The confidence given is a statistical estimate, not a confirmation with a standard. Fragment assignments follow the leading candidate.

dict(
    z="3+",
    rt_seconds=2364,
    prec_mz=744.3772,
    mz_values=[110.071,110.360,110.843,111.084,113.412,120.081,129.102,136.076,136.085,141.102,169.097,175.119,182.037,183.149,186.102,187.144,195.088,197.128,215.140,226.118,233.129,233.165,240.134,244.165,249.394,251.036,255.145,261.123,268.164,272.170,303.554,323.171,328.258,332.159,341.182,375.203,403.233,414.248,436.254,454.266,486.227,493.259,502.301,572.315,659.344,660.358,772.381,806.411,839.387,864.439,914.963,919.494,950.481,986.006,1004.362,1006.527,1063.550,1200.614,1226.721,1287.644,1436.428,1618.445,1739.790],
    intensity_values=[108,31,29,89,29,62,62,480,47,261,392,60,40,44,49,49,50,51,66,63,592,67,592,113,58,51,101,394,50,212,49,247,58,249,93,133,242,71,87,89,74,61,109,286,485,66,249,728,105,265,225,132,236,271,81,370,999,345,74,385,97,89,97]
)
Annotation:
110.07 → imm(H)
120.08 → imm(F)
136.08 → imm(Y)
141.10 → int. PA-CO
169.10 → int. PA
175.12 → y1
187.14 → int. TL-CO
195.09 → int. HG
197.13 → int. TL-H2O
215.14 → int. TL
233.13 → a2
240.13 → int. PAA
255.15 → y2-NH3
261.12 → b2
272.17 → y2
332.16 → b3
341.18 → int. PAAT
414.25 → y4
454.27 → int. PAATL
486.23 → b5-H2O
572.32 → y6
659.34 → y7
772.38 → y16^2
806.41 → y8
864.44 → y18^2
914.96 → y19^2
919.49 → y9
950.48 → y20^2
986.01 → y21^2
1006.53 → y10
1063.55 → y11
1200.61 → y12
1287.64 → y13
ID: YPAATLAGAQSHGSIFSGTAAPR
Confidence in the match: 0.99
Formula: C98H151N29O31
Theoretical neutral mass: 2230.1131 Da
Precursor mass error: -1.5 ppm
Bonds covered: 16 of 22
Source protein: Neurogenic differentiation factor 1 (NEUROD1, Q13562)
Position in protein: 303-325

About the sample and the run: The material is from Homo sapiens. These are HCD spectra.